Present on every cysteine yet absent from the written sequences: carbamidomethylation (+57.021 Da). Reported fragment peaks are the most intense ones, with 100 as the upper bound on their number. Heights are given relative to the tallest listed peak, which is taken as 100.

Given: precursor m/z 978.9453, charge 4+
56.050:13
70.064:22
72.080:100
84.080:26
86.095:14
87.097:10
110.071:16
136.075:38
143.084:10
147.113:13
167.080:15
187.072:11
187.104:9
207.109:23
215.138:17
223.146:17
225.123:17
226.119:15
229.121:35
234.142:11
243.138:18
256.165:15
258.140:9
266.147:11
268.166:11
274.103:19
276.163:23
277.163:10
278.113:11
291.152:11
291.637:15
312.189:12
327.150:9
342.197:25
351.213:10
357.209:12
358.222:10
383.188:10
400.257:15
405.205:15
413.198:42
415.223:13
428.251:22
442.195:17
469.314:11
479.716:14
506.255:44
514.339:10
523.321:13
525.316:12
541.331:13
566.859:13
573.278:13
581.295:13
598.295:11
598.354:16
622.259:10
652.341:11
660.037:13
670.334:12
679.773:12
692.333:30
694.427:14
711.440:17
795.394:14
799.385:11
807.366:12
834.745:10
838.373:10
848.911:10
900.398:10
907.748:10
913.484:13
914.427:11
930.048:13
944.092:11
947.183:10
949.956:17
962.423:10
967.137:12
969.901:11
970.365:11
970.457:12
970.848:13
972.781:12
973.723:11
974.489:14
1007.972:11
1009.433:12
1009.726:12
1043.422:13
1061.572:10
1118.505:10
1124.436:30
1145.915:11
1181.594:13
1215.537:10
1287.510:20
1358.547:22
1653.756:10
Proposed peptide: ATLAALGLSDGDQSGEVELEPSVESVAYDDSDWTETR (probable)
Mods: none; Theoretical neutral mass: 3911.7709 Da; Bonds covered: 15 of 36; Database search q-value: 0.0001; Observed mass: 3911.752 Da; Order not shown by the fragments: A1-A4, S9-D10, G11-V26, D30-S31, T36-R37
Peak labels: 276.163 -> y2; 405.205 -> y3; 506.255 -> y4; 692.333 -> y5; 807.366 -> y6; 1009.433 -> y8; 1124.436 -> y9; 1287.510 -> y10; 1358.547 -> y11; 679.773 -> y11 2+; 357.209 -> b4; 428.251 -> b5; 541.331 -> b6; 598.354 -> b7; 711.440 -> b8; 913.484 -> b10; 268.166 -> b3-H2O; 523.321 -> b6-H2O; 400.257 -> a5; 256.165 -> internal LAA; 274.103 -> internal SGE; 70.064 -> immonium P; 72.080 -> immonium V; 86.095 -> immonium L/I; 136.075 -> immonium Y

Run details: The material is from Haloferax mediterranei ATCC 33500. Experimental condition: strain: R-4 (ATCC 33500); material: membrane fraction (detergent micelles); genotype: wild type; treatment: anaerobic with 50 mM nitrate (denitrifying); time: 6 days anaerobic incubation; medium: 20% salt water with 0.5% yeast extract; extract: Triton X-100 solubilised membrane proteins; method: reversed-phase peptide LC, positive ESI QTOF, Auto MS/MS. Proteins were proteolysed with trypsin. The fragmentation method was CID.